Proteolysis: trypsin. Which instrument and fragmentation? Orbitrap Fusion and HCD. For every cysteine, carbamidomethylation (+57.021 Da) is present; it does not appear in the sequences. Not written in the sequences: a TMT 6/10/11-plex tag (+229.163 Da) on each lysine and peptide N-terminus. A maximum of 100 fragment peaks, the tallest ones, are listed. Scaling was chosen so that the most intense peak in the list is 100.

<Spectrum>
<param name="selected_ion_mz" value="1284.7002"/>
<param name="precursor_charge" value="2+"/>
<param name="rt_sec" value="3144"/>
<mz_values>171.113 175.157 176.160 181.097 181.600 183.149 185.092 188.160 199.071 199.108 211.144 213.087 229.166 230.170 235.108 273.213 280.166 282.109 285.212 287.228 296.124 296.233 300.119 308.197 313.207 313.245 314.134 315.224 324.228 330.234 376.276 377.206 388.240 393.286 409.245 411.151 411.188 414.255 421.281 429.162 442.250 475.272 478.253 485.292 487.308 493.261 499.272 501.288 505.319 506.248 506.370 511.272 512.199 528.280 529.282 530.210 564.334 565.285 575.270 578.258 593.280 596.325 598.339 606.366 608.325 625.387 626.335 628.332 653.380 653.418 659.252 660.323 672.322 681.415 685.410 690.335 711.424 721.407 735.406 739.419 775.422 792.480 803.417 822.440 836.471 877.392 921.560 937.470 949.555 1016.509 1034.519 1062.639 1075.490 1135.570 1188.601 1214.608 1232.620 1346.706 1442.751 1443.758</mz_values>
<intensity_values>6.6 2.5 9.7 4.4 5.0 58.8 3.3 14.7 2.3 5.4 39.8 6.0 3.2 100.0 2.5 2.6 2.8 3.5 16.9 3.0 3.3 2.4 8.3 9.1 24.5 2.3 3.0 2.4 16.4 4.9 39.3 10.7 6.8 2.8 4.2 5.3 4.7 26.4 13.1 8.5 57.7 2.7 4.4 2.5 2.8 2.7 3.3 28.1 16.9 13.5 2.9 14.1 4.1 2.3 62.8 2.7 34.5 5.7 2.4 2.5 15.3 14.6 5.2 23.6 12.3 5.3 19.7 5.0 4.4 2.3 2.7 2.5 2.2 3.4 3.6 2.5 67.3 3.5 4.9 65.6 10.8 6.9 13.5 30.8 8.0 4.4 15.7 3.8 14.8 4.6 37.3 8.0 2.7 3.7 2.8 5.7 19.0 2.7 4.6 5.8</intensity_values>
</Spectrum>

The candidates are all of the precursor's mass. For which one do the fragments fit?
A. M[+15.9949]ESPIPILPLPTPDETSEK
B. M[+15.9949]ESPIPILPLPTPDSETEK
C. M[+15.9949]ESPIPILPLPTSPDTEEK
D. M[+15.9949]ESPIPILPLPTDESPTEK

Candidate B.

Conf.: 0.99
Peak identities:
- tag ion, 230.170
- int(PDS-H2O), 282.109
- int(ESP-H2O), 296.124
- int(PDS), 300.119
- int(PIP), 308.197
- int(ESP), 314.134
- int(IPI), 324.228
- y1, 376.276
- b1, 377.206
- int(PLPT), 409.245
- int(PTPD), 411.188
- int(PIPI), 421.281
- int(PDSE), 429.162
- b2-CH4SO, 442.250
- a2, 478.253
- y2-H2O, 487.308
- y2, 505.319
- b2, 506.248
- b3-CH4SO, 529.282
- int(PDSET), 530.210
- a3, 565.285
- b3-H2O, 575.270
- b3, 593.280
- y3, 606.366
- b4-CH4SO, 626.335
- int(PDSETE), 659.252
- b4-H2O, 672.322
- b4, 690.335
- y4, 735.406
- b5-CH4SO, 739.419
- a5, 775.422
- b5, 803.417
- y5, 822.440
- b6-CH4SO, 836.471
- y6, 937.470
- b7-CH4SO, 949.555
- y7-H2O, 1016.509
- y7, 1034.519
- b8-CH4SO, 1062.639
- y8, 1135.570
- y9-H2O, 1214.608
- y9, 1232.620
- y11, 1442.751
- y11+i, 1443.758